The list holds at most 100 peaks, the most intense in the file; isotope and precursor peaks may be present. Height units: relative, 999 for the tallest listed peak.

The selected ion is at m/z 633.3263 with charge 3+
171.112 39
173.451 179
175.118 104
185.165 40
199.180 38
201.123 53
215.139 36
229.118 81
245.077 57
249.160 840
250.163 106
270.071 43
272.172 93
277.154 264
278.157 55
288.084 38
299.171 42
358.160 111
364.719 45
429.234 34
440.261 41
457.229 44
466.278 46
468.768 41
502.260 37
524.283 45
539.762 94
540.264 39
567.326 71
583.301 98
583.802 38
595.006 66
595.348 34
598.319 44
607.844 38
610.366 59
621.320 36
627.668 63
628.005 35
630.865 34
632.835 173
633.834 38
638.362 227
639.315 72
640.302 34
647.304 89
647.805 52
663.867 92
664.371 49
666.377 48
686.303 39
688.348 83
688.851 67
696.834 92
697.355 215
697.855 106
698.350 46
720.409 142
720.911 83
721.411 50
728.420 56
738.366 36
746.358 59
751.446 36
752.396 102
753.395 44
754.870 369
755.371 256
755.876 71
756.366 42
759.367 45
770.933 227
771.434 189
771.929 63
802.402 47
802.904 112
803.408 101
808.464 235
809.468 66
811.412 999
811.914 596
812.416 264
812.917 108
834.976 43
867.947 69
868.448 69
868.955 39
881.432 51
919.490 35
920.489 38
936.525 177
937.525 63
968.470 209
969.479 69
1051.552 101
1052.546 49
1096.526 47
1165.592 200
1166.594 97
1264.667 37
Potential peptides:
1. YILDEVNDQGIATYKR (confidence 0.99)
Formula: C84H132N22O28
Peak assignments: 175.118 = y1 +R | 466.278 = y3 +YK | 567.326 = y4 +T | 638.362 = y5 +A | 751.446 = y6 +I | 808.464 = y7 +G | 936.525 = y8 +Q | 468.768 = y8 2+ | 1051.552 = y9 +D | 1165.592 = y10 +N | 583.301 = y10 2+ | 1264.667 = y11 +V | 697.355 = y12 2+ +E | 754.870 = y13 2+ +D | 811.412 = y14 2+ +L | 867.947 = y15 2+ +I | 277.154 = b2 +YI | 919.490 = y8-NH3 | 688.348 = y12-H2O 2+ | 746.358 = y13-NH3 2+ | 802.402 = y14-H2O 2+ | 802.904 = y14-NH3 2+ | 249.160 = a2 | 171.112 = internal GI | 201.123 = internal LD-CO | 229.118 = internal LD | 245.077 = internal DE | 299.171 = internal QGI | 358.160 = internal LDE | 457.229 = internal LDEV | 250.163 = a2 isotope | 278.157 = b2 isotope | 583.802 = y10 2+ isotope | 688.851 = y12-H2O 2+ isotope | 697.855 = y12 2+ isotope | 755.371 = y13 2+ isotope | 755.876 = y13 2+ 2nd isotope | 803.408 = y14-NH3 2+ isotope | 809.468 = y7 isotope | 811.914 = y14 2+ isotope | 812.416 = y14 2+ 2nd isotope | 812.917 = y14 2+ 3rd isotope | 868.448 = y15 2+ isotope | 868.955 = y15 2+ 2nd isotope | 920.489 = y8-NH3 isotope | 937.525 = y8 isotope | 1166.594 = y10 isotope

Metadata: Experimental condition: material: cell lysate; treatment: vehicle (DMSO); time: 4 h. The sample was digested using trypsin. Instrument for these spectra: Orbitrap Fusion.